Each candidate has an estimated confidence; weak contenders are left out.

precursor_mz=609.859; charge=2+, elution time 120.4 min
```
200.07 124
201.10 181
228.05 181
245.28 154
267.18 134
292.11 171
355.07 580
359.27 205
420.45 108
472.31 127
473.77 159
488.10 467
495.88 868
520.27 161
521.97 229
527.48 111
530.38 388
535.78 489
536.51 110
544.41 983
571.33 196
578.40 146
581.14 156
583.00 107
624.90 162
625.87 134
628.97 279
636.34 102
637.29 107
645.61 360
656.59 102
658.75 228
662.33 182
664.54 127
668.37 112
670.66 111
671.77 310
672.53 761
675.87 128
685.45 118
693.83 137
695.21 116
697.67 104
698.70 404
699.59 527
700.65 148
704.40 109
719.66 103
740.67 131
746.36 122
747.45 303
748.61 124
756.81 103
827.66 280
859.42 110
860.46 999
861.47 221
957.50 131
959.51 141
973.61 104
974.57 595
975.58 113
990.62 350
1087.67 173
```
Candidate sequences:
1. DIYQKVLNLI (prob. 99%)
Modifications: none
Chemical formula: C57H95N13O16
Calculated monoisotopic mass: 1217.7020 Da
Intensity explained: 45%
Bond coverage: 8 of 9
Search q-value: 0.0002
Species: Schizosaccharomyces pombe
Measured neutral mass: 1217.703 Da
Order not shown by the fragments: D1-I2
Interpreted peaks: 245.28 is y2; 359.27 is y3; 472.31 is y4; 571.33 is y5; 699.59 is y6; 827.66 is y7; 990.62 is y8; 495.88 is y8++; 520.27 is b4; 747.45 is b6; 860.46 is b7; 974.57 is b8; 1087.67 is b9; 544.41 is b9++; 973.61 is y8-NH3; 957.50 is b8-NH3; 201.10 is a2; 700.65 is y6 isotope; 748.61 is b6 isotope; 861.47 is b7 isotope; 975.58 is b8 isotope

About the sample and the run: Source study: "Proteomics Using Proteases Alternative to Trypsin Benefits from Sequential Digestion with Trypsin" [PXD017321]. The sample was taken from Schizosaccharomyces pombe OY26. Conditions of this sample: strain: oy26; material: whole cell lysate; extract: in-gel digest with AspN. The peptides come from proteins digested with Asp-N. Acquired on LTQ Orbitrap Elite with CID. Fragment m/z values are accurate only to about 0.5.